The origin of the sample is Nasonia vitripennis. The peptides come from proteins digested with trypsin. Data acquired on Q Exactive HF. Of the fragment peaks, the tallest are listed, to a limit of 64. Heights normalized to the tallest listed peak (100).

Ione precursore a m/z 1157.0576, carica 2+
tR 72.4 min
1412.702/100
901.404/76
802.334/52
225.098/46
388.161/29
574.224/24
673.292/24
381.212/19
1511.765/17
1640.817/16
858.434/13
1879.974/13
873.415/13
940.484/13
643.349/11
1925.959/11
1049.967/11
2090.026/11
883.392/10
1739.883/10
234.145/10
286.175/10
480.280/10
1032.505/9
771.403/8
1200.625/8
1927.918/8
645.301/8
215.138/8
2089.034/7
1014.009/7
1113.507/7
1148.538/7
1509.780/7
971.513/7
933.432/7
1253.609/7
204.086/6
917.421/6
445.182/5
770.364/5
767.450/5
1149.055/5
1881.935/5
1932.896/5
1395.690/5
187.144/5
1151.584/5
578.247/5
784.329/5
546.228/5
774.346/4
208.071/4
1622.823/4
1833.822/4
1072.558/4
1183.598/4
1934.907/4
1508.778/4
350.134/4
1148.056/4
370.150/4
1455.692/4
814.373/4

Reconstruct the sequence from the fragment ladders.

Given a precursor m/z of 1157.0576 and a charge of 2+, the neutral mass equals 2312.101 Da.

The y ions, taken from the C-terminus, build up from water plus a proton (19.018):
y2 234.145: +215.127 = tentatively K + S, order unknown
y3 381.212: +147.067 = F
y4 480.280: +99.068 = V
y5 643.349: +163.069 = Y
y6 771.403: +128.054 = Q
y7 858.434: +87.031 = S
y8 971.513: +113.079 = L/I
y9 1072.558: +101.045 = T
y10 1200.625: +128.067 = Q
y12 1412.702: +212.077 = tentatively D + P, order unknown
y13 1511.765: +99.063 = V
y14 1640.817: +129.052 = E
y15 1739.883: +99.066 = V
y 1925.959: +186.076 = tentatively W, or A + D, or E + G, order unknown
Gap between the last y ion and the whole peptide (MH+): 387.15 = an unread stretch

b series, read from the N-terminus, starting from a proton (1.007):
b2 225.098: +224.091 = tentatively H + S, order unknown
b3 388.161: +163.063 = Y
b4 445.182: +57.021 = G
b5 574.224: +129.042 = E
b6 673.292: +99.068 = V
b7 802.334: +129.042 = E
b8 901.404: +99.070 = V
b 1833.822: +932.418 = an unread stretch
b 1932.896: +99.074 = V
Spacing between the final b ion and MH+ minus water: 362.20 = an unread stretch

Putting the steps together: (224.091 Da)YGEVEV(212.077 Da)QTLSQYVF(215.127 Da). This is not a full sequence. I and L are not distinguished.

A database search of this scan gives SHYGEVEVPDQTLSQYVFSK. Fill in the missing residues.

- SH: calculated 224.091, observed 224.091
- PD: calculated 212.080, observed 212.077
- SK: calculated 215.127, observed 215.127
Total: 2312.096 Da calculated, 2312.101 Da from the precursor.

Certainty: 0.99
Peak labels: internal-TL-28 = 187.144 | internal-TL = 215.138 | b2 = 225.098 | y2 = 234.145 | internal-YGE = 350.134 | b3-18 = 370.150 | y3 = 381.212 | b3 = 388.161 | b4 = 445.182 | y4 = 480.280 | a5 = 546.228 | b5 = 574.224 | y5 = 643.349 | a6 = 645.301 | b6 = 673.292 | y6 = 771.403 | a7 = 774.346 | b7-18 = 784.329 | b7 = 802.334 | y7 = 858.434 | a8 = 873.415 | b8-18 = 883.392 | b8 = 901.404 | b16^2 = 917.421 | y8 = 971.513 | y9 = 1072.558 | parent-18^2 = 1148.056 | parent-17^2 = 1148.538 | y10-17 = 1183.598 | y10 = 1200.625 | y12-17 = 1395.690 | y12 = 1412.702 | y13 = 1511.765 | y14 = 1640.817 | y15 = 1739.883 | b16 = 1833.822 | y17 = 1925.959 | b17 = 1932.896